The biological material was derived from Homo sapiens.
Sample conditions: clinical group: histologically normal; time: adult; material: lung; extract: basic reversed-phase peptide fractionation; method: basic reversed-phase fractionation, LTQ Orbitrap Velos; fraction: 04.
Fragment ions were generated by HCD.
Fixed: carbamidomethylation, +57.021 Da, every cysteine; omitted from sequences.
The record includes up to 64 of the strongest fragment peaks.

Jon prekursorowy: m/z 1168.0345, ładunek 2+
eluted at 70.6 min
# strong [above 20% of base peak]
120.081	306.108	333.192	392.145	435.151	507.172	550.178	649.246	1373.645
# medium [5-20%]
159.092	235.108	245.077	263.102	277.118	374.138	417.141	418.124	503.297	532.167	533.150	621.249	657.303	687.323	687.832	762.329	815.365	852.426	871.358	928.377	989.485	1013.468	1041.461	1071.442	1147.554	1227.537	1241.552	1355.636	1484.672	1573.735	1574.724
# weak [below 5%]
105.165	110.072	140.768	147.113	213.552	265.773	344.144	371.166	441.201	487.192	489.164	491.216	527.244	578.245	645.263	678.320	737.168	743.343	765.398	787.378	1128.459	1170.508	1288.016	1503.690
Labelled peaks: 392.145 (internal FED) | 550.178 (b4) | 306.108 (b2) | 120.081 (imm. F) | 649.246 (b5) | 435.151 (b3) | 1373.645 (y12) | 333.192 (y2) | 1041.461 (b9-H2O) | 277.118 (internal FE) | 852.426 (y7) | 503.297 (y4) | 263.102 (internal FD) | 417.141 (b3-H2O) | 989.485 (y8) | 532.167 (b4-H2O) | 1147.554 (y10) | 1573.735 (y14) | 159.092 (imm. W) | 235.108 (internal SF) | 621.249 (a5) | 245.077 (internal ED) | 1355.636 (y12-H2O) | 762.329 (b6) | 374.138 (internal FED-H2O) | 687.323 (y12(2+)) | 1484.672 (y13-H2O) | 765.398 (y6) | 147.113 (y1) | 487.192 (internal HSFD) | 491.216 (internal FEDV) | 678.320 (y12-H2O(2+)) | 110.072 (imm. H) | 344.144 (internal EDV)
Leading candidate: [Carbamyl]-DFEDVIAEPEGTHSFDGIWK
How sure: very strong
Molecular formula: C105H147N25O36
Mass error: +4.4 ppm
Share of listed intensity explained: 75%
From protein: Caveolin-1 (CAV1, Q03135)
Taxon: Homo sapiens